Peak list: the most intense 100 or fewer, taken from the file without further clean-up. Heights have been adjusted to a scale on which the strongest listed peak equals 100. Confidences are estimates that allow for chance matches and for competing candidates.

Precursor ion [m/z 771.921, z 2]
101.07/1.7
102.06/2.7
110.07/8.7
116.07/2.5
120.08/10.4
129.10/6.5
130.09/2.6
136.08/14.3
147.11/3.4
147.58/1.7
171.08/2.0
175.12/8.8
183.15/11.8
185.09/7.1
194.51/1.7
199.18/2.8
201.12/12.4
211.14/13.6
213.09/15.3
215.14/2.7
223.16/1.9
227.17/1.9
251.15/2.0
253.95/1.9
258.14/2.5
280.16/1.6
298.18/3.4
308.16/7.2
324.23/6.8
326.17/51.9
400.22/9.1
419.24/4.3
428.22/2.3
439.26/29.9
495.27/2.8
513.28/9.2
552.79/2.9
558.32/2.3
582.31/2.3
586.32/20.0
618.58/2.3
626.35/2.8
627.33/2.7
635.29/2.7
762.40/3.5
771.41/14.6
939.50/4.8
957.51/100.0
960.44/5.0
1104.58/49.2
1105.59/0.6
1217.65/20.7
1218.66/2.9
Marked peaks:
101.07 imm Q
110.07 imm H
120.08 imm F
129.10 y1-H2O+
130.09 y1-NH3+
147.11 y1+
183.15 internal PI-CO
185.09 a2+
199.18 internal IL-CO
211.14 internal PI
213.09 b2+
223.16 internal IH-CO
227.17 internal IL
251.15 internal IH
258.14 y2-NH3+
298.18 a3+
308.16 b3-H2O+
324.23 internal PIL
326.17 b3+
439.26 b4+
495.27 y4-H2O+
513.28 y4+
552.79 y9++
582.31 internal PSFIH
586.32 b5+
626.35 y5+
939.50 y8-H2O+
957.51 y8+
1104.58 y9+
1105.59 y9+ M+1
1217.65 y10+
1218.66 y10+ M+1
Candidates, best first:
  DPILFPSFIHTQK | 0.99
Modifications: none
Molecular formula: C74H111N17O19
Theoretical neutral mass: 1541.8242 Da
Bond coverage: 7 of 12
Protein match: Catalase (Cat, P17336)
Protein positions: 155-167
Order not shown by the fragments: D1-P2, P6-F8, H10-Q12

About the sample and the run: In terms of species, the sample is from Drosophila melanogaster. Sample conditions: strain: w1118; material: sperm from seminal vesicles; time: 7 days old; medium: cornmeal medium. Proteins were cut into peptides with trypsin. Mass spectrometer used: Q Exactive.